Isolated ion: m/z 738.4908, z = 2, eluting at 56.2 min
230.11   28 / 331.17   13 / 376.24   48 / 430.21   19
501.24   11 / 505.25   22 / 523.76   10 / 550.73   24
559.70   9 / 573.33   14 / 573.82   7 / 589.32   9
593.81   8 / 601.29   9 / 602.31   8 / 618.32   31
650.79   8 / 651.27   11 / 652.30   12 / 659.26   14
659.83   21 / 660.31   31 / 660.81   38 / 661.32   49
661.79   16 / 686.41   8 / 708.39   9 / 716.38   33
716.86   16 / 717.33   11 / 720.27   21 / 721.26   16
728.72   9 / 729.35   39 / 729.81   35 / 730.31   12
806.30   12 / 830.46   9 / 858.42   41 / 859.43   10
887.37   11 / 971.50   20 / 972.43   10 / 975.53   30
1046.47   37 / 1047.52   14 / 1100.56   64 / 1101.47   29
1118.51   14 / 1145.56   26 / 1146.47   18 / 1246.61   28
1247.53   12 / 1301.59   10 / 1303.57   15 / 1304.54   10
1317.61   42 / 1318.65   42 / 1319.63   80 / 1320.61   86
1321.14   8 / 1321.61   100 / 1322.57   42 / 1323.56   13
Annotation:
mz,ion
376.24,y1 +K(tmt)
505.25,y2 +E
618.32,y3 +L
975.53,y4 +K(tmt)
1046.47,y5 +A
523.76,y5²⁺
1145.56,y6 +V
573.33,y6²⁺
331.17,b1 +(tmt)-T
430.21,b2 +V
501.24,b3 +A
858.42,b4 +K(tmt)
971.50,b5 +L
1100.56,b6 +E
550.73,b6²⁺
601.29,y3-NH3
830.46,a4
729.35,precursor-H2O²⁺
859.43,b4 M+1
972.43,b5 M+1
1047.52,y5 M+1
1101.47,b6 M+1
1146.47,y6 M+1
Call: (tmt)-TVAK(tmt)LEK(tmt)
Confidence in the match: near certain, 98%
Modifications: a TMT 6/10/11-plex tag on the N-terminus, a TMT 6/10/11-plex tag on K4 and a TMT 6/10/11-plex tag on K7 | Formula: C59[13C]12H125N12[15N]3O17 | Calculated mass: 1474.9691 Da | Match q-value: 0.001 | Order not fixed by the main ion series: none

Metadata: Species listed for the study: Homo sapiens and Bos taurus. Sample conditions: strain: MM.1S; material: cells. The enzyme used for digestion was trypsin. MS/MS on Orbitrap Fusion Lumos, fragmentation by CID. Expect fragment mass errors of up to 0.5 m/z.